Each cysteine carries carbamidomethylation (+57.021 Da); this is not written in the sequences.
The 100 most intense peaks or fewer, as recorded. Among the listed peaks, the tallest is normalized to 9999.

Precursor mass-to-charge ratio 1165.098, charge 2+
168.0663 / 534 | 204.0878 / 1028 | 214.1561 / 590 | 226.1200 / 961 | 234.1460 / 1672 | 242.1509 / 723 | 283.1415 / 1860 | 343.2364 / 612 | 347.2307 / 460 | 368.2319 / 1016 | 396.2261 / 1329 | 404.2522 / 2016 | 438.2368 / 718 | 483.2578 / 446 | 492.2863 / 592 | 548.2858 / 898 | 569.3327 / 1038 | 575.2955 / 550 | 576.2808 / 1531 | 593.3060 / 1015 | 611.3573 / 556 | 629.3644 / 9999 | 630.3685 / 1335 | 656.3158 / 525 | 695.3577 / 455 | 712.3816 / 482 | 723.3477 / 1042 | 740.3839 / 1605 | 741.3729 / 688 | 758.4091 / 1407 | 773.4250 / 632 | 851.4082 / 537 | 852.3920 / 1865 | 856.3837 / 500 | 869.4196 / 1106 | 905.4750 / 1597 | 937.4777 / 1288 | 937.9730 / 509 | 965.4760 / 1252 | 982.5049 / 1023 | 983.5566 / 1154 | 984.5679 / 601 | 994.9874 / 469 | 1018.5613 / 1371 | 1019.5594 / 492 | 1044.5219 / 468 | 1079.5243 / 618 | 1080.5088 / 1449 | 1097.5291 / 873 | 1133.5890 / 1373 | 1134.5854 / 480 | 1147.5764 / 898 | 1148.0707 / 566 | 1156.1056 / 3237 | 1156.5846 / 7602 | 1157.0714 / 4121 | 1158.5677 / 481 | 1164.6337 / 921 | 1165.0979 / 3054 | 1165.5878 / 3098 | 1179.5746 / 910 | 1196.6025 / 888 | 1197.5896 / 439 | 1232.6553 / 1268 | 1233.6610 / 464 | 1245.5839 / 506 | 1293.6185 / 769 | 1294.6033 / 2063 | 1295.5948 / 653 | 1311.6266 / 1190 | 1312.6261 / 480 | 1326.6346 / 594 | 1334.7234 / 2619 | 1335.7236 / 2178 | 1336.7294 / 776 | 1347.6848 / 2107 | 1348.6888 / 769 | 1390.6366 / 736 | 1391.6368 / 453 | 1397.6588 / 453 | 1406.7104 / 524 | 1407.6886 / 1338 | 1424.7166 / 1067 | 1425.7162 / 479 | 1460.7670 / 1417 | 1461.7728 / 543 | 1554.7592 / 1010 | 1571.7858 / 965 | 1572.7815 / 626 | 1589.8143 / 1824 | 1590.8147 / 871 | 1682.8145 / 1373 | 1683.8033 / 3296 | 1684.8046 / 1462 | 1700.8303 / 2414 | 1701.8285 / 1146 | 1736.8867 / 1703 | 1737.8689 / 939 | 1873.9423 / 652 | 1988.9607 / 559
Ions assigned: 214.1561 = a2; 226.1200 = internal PQ; 234.1460 = y2; 242.1509 = b2; 283.1415 = internal PQG; 347.2307 = y3; 396.2261 = internal PQGI; 404.2522 = y4; 438.2368 = b4-H2O; 483.2578 = internal PQGIS; 575.2955 = b5-H2O; 576.2808 = b5-NH3; 593.3060 = b5; 611.3573 = y6-H2O; 629.3644 = y6; 630.3685 = y6 13C; 656.3158 = b11++; 712.3816 = a6; 723.3477 = b6-NH3; 740.3839 = b6; 741.3729 = y7-NH3; 758.4091 = y7; 851.4082 = b7-H2O; 852.3920 = b7-NH3; 869.4196 = b7; 905.4750 = y8; 937.4777 = y16++; 937.9730 = y16++ 13C; 965.4760 = b8-NH3; 982.5049 = b8; 994.9874 = y17++; 1018.5613 = y9; 1019.5594 = y9 13C; 1044.5219 = y18++; 1079.5243 = b9-H2O; 1080.5088 = b9-NH3; 1097.5291 = b9; 1133.5890 = y10; 1134.5854 = y10 13C; 1156.5846 = precursor-NH3++; 1165.0979 = precursor++; 1179.5746 = b10-NH3; 1196.6025 = b10; 1232.6553 = y11; 1233.6610 = y11 13C; 1293.6185 = b11-H2O; 1294.6033 = b11-NH3; 1311.6266 = b11; 1312.6261 = b11 13C; 1347.6848 = y12; 1348.6888 = y12 13C; 1406.7104 = b12-H2O; 1407.6886 = b12-NH3; 1424.7166 = b12; 1425.7162 = b12 13C; 1460.7670 = y13; 1461.7728 = y13 13C; 1554.7592 = b13-NH3; 1571.7858 = b13; 1572.7815 = b13 13C; 1589.8143 = y14; 1590.8147 = y14 13C; 1682.8145 = b14-H2O; 1683.8033 = b14-NH3; 1684.8046 = b14-NH3 13C; 1700.8303 = b14; 1701.8285 = b14 13C; 1736.8867 = y15; 1873.9423 = y16; 1988.9607 = y17
Plausible peptides: {"QLVDHFEIDVDIFEPQGISK": "99%"}
Formula: C106H161N25O34
Backbone bonds with an ion: 16 of 19
Protein's organism: Equus caballus
Residues whose order the peaks leave open: Q1-L2, P15-Q16, S19-K20

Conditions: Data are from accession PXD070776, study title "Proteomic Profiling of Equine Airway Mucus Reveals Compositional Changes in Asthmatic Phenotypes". Organism of origin: Equus caballus. Protease used: trypsin. Which instrument and fragmentation? Q Exactive HF and HCD.